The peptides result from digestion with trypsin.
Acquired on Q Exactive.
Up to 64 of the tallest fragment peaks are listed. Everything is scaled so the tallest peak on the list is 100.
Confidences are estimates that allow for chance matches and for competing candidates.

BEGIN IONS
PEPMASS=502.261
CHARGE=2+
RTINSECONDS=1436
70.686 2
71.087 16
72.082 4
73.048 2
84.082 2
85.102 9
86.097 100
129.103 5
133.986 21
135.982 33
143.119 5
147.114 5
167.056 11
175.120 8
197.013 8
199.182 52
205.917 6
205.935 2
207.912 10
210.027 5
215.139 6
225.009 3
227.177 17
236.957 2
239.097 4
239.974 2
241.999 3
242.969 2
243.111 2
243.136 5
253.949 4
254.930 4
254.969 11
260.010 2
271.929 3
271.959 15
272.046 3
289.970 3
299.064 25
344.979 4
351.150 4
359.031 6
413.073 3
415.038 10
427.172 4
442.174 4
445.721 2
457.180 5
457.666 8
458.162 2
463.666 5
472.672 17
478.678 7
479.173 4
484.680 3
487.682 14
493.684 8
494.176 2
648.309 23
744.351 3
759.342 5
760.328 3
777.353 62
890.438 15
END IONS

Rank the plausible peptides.
  ILEGNNSTR, 0.98

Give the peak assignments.
86.097 -> immonium L/I, 777.353 -> y7, 199.182 -> a2, 648.309 -> y6, 227.177 -> b2, 890.438 -> y8, 175.120 -> y1, 215.139 -> LE-CO internal, 243.136 -> LE internal, 759.342 -> y7-H2O, 760.328 -> y7-NH3, 445.721 -> y8 2+

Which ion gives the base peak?
The peak at m/z 86.097 is assigned to immonium L/I, which represents the immonium ion of leucine or isoleucine.

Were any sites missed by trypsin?
Zero missed sites.

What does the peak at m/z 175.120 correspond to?
The ion at m/z 175.120 is y1, corresponding to the last residue (R), charge 1+.

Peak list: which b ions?
b2.